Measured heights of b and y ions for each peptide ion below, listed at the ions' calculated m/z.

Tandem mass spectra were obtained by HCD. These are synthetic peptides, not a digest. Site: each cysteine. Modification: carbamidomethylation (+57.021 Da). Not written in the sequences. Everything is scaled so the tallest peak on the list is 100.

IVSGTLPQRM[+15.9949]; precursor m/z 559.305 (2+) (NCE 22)
166.05	13	y1
213.16	38	b2
300.19	7	b3
322.15	3	y2
357.21	2	b4
450.21	1	y3
453.23	17	y8++
458.26	7	b5
502.76	6	y9++
547.27	66	y4
571.34	18	b6
660.35	13	y5
761.40	6	y6
818.42	16	y7
905.45	100	y8
1004.52	4	y9

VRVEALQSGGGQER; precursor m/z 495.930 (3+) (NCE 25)
175.12	5	y1
245.12	2	y4++
256.18	1	b2
273.64	3	y5++
278.17	4	b5++
302.15	8	y6++
304.16	4	y2
334.71	16	b6++
345.66	16	y7++
398.74	14	b7++
409.69	6	y8++
432.22	3	y3
442.25	8	b8++
484.29	8	b4
489.24	12	y4
546.26	34	y5
555.32	79	b5
603.28	53	y6
668.41	76	b6
690.32	100	y7
796.47	20	b7
818.38	9	y8
883.50	2	b8

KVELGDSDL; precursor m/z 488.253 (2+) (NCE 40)
132.10	100	y1
228.17	11	b2
247.13	28	y2
334.16	2	y3
357.21	28	b3
470.30	17	b4
527.32	12	b5
642.35	19	b6
729.38	5	b7
844.40	15	b8

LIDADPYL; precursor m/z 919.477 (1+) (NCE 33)
132.10	1	y1
227.18	41	b2
295.17	64	y2
342.20	37	b3
392.22	100	y3
413.24	7	b4
507.24	10	y4
528.27	11	b5
625.32	3	b6
788.38	3	b7
806.39	4	y7

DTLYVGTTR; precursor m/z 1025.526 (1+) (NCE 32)
175.12	29	y1
217.08	6	b2
276.17	7	y2
330.17	39	b3
434.24	11	y4
493.23	34	b4
533.30	6	y5
592.30	8	b5
649.32	4	b6
696.37	6	y6
750.37	2	b7
809.45	5	y7
910.50	100	y8

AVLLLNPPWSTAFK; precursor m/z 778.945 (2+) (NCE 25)
147.11	2	y1
171.11	6	b2
284.20	27	b3
365.22	2	y3
397.28	26	b4
467.25	4	y8++
510.36	15	b5
524.27	2	y9++
553.30	2	y5
624.41	12	b6
693.89	3	y12++
739.38	2	y6
836.43	7	y7
933.48	100	y8
1047.53	41	y9
1160.61	20	y10
1273.69	6	y11

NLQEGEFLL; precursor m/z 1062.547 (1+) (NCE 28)
228.13	31	b2
245.19	6	y2
356.19	89	b3
392.25	10	y3
485.24	60	b4
542.26	27	b5
671.30	100	b6
707.36	33	y6
818.37	85	b7
835.42	28	y7
931.45	45	b8

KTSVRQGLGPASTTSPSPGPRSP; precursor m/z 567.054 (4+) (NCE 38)
116.07	4	y1
203.10	2	y2
228.63	2	y4++
230.15	3	b2
305.67	54	y6++
349.19	3	y7++
359.20	1	y3
397.71	6	y8++
435.76	2	b8++
441.23	1	y9++
456.26	21	y4
464.27	21	b9++
512.80	5	b10++
513.28	40	y5
548.32	27	b11++
572.35	2	b5
591.83	16	b12++
610.33	100	y6
642.36	6	b13++
679.36	3	y21+++
692.88	2	b14++
697.36	24	y7
736.40	4	b15++
757.43	2	b7
794.42	36	y8
870.52	5	b8
881.45	6	y9
927.54	7	b9
982.50	2	y10
1095.63	4	b11

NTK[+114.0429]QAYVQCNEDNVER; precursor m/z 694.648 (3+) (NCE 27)
175.12	16	y1
216.10	16	b2
304.16	19	y2
403.23	9	y3
410.70	8	b6++
438.20	4	y7++
458.24	20	b3
460.24	6	b7++
517.27	25	y4
518.21	16	y8++
524.26	8	b8++
582.24	25	y9++
586.29	8	b4
604.28	3	b9++
631.78	7	y10++
632.30	51	y5
657.33	23	b5
761.34	40	y6
820.39	44	b6
875.39	70	y7
919.46	55	b7
933.92	20	y14++
984.45	4	y15++
1035.42	100	y8
1047.52	11	b8
1163.47	50	y9
1262.54	9	y10
1496.64	5	y12